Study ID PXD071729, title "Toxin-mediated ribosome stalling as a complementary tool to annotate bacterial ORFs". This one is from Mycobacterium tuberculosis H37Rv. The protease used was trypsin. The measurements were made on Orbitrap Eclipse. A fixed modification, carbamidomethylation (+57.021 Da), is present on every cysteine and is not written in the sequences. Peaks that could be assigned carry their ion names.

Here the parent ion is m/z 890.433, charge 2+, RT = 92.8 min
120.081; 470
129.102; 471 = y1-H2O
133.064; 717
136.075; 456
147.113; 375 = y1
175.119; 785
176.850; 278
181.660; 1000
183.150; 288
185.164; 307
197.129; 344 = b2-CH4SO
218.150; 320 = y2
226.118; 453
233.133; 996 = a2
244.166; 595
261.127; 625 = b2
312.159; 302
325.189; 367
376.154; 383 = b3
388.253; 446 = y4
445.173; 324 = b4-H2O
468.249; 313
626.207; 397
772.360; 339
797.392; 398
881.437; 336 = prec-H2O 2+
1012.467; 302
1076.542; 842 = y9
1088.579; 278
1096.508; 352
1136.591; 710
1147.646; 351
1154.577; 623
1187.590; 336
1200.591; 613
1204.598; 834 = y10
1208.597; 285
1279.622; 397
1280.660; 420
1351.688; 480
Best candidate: M[Oxidation]LDSLQDQVW[Dioxidation]QAVAK
How sure: very likely, 85%
Formula: C76H122N20O27S
Monoisotopic mass: 1778.8509 Da
Matched intensity: 33%
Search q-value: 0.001
Species: Mycobacterium tuberculosis
Observed mass: 1778.851 Da